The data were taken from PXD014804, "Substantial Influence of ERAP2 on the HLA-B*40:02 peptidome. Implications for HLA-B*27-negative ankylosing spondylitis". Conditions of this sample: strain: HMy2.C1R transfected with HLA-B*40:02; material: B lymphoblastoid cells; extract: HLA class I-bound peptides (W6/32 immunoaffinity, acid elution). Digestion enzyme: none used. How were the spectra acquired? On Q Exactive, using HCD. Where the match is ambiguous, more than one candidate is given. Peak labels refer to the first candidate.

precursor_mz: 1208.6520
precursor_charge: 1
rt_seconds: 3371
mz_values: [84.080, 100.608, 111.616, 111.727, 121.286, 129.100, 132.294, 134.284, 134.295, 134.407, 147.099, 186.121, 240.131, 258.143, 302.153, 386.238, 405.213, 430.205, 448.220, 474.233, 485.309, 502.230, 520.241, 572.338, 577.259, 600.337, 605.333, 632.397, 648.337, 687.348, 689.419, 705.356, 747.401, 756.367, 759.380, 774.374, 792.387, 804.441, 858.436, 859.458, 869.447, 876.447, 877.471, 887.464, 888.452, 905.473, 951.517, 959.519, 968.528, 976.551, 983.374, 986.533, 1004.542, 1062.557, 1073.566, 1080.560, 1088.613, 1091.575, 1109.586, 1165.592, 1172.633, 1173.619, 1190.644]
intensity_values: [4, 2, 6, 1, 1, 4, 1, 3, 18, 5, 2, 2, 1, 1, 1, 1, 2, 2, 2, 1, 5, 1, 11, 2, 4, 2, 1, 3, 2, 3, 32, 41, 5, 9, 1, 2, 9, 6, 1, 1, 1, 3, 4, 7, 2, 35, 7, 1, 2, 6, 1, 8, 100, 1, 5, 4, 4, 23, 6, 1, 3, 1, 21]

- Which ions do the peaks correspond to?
  632.397 [y6], 689.419 [y7 +G], 804.441 [y8 +D], 951.517 [y9 +F], 1080.560 [y10 +E], 258.143 [b2 +KE], 405.213 [b3 +F], 520.241 [b4 +D], 577.259 [b5 +G], 705.356 [b6 +K], 792.387 [b7 +S], 905.473 [b8 +L], 1004.542 [b9 +V], 1091.575 [b10 +S], 1062.557 [y10-H2O], 687.348 [b6-H2O], 774.374 [b7-H2O], 887.464 [b8-H2O], 888.452 [b8-NH3], 986.533 [b9-H2O], 1073.566 [b10-H2O], 976.551 [a9], 1190.644 [parent-H2O], 386.238 [int. GKSL], 448.220 [int. FDGK], 84.080 [K-NH3 immonium]

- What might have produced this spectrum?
  KEFDGKSLVSV (99%)

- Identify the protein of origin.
  Heat shock protein HSP 90-beta (HSP90AB1, P08238), residues 526 to 536 (not unique: other genes encoding it, 2).

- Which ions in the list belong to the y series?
  y6, y7, y8, y9 and y10.

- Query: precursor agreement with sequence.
  The error is -0.1 ppm relative to the theoretical m/z of 1208.6521.

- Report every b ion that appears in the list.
  b2, b3, b4, b5, b6, b7, b8, b9 and b10.